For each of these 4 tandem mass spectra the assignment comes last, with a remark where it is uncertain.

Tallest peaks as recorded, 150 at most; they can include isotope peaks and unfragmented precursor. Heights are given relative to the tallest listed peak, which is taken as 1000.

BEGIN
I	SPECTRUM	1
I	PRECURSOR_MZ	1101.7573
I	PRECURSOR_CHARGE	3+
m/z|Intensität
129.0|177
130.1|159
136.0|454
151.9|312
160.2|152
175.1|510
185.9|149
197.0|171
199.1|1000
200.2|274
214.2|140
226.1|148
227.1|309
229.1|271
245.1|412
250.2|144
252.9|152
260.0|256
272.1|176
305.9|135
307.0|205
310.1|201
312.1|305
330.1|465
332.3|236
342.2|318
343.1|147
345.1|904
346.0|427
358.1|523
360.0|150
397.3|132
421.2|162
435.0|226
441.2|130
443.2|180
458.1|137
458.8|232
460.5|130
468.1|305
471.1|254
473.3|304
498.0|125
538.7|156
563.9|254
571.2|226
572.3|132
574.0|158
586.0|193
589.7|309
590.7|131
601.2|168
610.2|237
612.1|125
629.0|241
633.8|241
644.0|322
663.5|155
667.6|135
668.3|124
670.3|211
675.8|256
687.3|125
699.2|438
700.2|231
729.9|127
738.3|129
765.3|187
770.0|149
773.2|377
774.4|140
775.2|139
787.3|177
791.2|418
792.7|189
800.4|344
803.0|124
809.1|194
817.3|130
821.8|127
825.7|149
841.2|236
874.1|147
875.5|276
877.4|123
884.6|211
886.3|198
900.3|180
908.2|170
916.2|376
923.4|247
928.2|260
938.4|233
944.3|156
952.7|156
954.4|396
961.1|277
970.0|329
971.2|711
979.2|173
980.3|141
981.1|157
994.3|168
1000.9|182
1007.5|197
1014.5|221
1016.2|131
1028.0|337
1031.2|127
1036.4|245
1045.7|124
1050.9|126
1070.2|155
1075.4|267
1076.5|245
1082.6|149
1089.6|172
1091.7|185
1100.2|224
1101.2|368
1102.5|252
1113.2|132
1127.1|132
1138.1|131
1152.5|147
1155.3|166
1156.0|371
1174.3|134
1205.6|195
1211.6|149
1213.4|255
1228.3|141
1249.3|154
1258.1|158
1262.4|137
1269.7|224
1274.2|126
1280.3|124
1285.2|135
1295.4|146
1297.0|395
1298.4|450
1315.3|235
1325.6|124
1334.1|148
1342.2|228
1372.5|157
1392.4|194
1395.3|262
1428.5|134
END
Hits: unknown

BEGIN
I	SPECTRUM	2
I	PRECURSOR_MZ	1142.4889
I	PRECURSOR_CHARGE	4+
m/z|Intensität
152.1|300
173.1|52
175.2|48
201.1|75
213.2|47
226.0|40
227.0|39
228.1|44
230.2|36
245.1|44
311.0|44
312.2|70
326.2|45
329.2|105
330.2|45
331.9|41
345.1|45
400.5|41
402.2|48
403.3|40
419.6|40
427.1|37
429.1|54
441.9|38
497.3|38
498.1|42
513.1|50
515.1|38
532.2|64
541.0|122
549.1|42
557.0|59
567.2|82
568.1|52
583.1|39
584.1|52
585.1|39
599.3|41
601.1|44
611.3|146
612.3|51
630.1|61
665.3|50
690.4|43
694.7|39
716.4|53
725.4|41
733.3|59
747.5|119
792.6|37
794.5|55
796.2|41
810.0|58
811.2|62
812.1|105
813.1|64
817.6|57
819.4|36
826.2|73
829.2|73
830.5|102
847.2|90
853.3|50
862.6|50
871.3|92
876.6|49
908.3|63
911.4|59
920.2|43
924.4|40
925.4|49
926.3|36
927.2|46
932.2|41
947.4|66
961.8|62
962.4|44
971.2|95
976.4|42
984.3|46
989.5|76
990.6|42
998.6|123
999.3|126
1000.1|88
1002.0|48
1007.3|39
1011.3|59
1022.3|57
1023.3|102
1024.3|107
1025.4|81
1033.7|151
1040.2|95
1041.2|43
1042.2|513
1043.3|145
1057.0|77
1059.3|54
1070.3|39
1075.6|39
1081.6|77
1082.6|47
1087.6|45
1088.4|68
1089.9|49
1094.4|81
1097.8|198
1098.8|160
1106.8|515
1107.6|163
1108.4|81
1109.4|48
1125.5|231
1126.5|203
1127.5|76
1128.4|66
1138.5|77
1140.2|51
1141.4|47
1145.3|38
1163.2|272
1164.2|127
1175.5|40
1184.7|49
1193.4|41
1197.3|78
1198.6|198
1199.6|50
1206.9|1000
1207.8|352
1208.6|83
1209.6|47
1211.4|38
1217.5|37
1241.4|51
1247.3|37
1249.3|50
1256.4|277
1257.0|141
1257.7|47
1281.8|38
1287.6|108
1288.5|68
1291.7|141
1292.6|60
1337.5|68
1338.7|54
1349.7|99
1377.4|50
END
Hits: not identified

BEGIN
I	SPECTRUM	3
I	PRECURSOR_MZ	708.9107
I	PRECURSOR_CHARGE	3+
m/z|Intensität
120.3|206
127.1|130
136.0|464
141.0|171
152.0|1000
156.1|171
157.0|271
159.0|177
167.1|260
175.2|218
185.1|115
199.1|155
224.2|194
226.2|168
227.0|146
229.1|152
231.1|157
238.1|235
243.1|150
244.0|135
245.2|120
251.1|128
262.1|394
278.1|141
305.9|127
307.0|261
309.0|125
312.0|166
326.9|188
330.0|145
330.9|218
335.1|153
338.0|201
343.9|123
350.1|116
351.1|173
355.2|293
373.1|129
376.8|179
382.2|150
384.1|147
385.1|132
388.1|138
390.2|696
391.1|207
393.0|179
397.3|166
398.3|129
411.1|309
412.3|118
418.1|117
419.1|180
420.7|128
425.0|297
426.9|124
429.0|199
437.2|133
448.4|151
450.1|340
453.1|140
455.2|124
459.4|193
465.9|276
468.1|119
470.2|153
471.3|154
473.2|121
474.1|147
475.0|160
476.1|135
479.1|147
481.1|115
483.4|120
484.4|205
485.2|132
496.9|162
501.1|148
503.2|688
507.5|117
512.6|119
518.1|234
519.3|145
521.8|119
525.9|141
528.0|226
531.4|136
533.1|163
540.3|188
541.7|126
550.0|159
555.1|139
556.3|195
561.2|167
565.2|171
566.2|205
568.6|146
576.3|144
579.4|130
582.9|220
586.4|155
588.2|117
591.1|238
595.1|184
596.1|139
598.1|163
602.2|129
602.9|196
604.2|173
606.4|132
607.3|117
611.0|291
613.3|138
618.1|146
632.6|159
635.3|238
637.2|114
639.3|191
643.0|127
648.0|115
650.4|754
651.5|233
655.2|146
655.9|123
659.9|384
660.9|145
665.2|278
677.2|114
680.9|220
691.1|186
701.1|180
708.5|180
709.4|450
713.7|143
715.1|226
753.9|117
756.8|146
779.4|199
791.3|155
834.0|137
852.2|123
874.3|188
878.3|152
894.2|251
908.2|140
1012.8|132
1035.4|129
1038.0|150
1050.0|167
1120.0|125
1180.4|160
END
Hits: no peptide assigned

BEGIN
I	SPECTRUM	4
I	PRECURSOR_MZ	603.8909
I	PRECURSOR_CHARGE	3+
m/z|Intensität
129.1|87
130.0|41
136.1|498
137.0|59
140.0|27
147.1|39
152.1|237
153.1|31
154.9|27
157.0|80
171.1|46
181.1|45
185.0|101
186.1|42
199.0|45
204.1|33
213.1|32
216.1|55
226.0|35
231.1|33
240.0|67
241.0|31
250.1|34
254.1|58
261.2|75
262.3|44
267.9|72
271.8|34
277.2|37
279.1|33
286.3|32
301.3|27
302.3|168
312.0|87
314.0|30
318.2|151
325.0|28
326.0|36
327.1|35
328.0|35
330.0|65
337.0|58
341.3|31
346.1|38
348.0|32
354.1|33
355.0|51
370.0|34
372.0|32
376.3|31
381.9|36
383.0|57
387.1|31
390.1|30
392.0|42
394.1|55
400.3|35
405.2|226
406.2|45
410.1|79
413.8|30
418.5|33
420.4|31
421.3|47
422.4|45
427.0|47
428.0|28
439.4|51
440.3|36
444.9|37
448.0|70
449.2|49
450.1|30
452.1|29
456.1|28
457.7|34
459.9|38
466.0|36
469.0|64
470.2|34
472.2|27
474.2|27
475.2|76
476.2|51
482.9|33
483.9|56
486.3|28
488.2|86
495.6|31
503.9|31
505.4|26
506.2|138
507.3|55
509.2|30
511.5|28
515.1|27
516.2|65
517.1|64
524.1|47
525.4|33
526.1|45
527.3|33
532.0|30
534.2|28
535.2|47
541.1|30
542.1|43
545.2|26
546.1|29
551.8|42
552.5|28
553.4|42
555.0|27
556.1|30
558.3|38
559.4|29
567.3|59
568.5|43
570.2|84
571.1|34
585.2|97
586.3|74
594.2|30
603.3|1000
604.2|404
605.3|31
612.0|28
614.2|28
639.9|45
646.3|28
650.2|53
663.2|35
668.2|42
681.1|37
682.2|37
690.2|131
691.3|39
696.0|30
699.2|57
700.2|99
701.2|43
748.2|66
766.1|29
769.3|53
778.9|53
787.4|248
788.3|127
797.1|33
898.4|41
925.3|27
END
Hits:
- SQS(+79.97)S(+79.97)DTEQPSPTSGGGK 0.80
- S(+79.97)QSS(+79.97)DTEQPSPTSGGGK 0.10
- S(+79.97)QS(+79.97)SDTEQPSPTSGGGK 0.05
Peaks accounted for (best match): 147.1 y1, 204.1 y2, 261.2 y3, 318.2 y4, 405.2 y5, 506.2 y6, 302.3 y7^2, 690.2 y8, 787.4 y9, 216.1 b2, 383.0 b3, 129.1 y1-18, 488.2 y6-18, 585.2 y7-18, 199.0 b2-17, 452.1 b4-98, 668.2 b6-98, 925.3 b8-98, 406.2 y5 iso1, 507.3 y6 iso1, 691.3 y8 iso1, 788.3 y9 iso1

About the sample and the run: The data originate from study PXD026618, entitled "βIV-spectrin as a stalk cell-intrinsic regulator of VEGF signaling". Source organism: Mus musculus. Run on Orbitrap Fusion Lumos. Low-resolution MS/MS; allow 0.5 m/z on fragment masses.